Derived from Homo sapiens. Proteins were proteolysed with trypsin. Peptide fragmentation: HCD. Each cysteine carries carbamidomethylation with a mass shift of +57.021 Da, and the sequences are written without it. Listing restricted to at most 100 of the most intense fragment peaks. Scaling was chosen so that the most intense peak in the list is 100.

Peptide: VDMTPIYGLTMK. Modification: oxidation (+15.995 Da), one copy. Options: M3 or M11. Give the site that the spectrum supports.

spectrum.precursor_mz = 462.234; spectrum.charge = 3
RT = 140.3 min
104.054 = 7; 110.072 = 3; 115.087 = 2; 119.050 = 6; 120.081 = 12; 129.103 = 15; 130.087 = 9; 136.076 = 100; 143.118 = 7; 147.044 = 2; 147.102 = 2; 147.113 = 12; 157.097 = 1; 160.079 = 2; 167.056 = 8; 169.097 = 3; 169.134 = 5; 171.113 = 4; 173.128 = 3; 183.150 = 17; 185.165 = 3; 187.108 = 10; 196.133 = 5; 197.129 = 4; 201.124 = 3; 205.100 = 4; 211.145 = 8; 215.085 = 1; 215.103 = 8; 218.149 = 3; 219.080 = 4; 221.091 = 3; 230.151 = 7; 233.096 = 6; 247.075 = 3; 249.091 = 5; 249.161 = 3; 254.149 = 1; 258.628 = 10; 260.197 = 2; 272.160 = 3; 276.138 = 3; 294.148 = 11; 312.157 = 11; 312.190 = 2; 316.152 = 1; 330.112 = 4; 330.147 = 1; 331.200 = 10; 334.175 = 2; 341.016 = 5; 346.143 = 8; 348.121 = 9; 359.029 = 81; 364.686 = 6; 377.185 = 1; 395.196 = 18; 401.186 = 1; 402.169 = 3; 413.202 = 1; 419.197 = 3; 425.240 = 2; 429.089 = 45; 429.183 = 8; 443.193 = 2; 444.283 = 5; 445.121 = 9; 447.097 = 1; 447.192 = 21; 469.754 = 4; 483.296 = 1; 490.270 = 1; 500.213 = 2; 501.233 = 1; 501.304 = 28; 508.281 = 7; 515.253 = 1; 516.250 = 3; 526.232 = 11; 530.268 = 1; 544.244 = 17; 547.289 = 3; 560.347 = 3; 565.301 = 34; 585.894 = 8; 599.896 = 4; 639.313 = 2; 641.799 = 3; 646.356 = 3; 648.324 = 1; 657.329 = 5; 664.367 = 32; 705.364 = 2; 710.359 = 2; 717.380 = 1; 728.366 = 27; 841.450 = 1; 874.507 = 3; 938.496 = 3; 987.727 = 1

Modified at M11: VDMTPIYGLTM(ox)K. M11 accounts for b4+ at 447.192, y5+ at 565.301 and y6+ at 728.366, which M3 cannot do.

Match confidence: almost certain, 99%
Assigned peaks:
147.113  y1+
294.148  y2+
395.196  y3+
508.281  y4+
565.301  y5+
728.366  y6+
364.686  y6++
841.450  y7+
938.496  y8+
469.754  y8++
215.103  b2+
346.143  b3+
447.192  b4+
544.244  b5+
657.329  b6+
129.103  y1-H2O+
130.087  y1-NH3+
230.151  y2-CH4SO+
276.138  y2-H2O+
331.200  y3-CH4SO+
377.185  y3-H2O+
444.283  y4-CH4SO+
490.270  y4-H2O+
501.304  y5-CH4SO+
547.289  y5-H2O+
664.367  y6-CH4SO+
710.359  y6-H2O+
874.507  y8-CH4SO+
429.183  b4-H2O+
526.232  b5-H2O+
639.313  b6-H2O+
187.108  a2+
419.197  a4+
516.250  a5+
143.118  int GL-CO
171.113  int GL
183.150  int PI-CO
205.100  int MT-CO
211.145  int PI
215.085  int MT-H2O
219.080  int DM-CO
221.091  int YG
233.096  int MT
247.075  int DM
249.091  int TM(ox)
254.149  int GLT-H2O
272.160  int GLT
312.190  int TPI
330.112  int DMT-H2O
330.147  int MTP
334.175  int IYG
348.121  int DMT
104.054  imm. M
136.076  imm. Y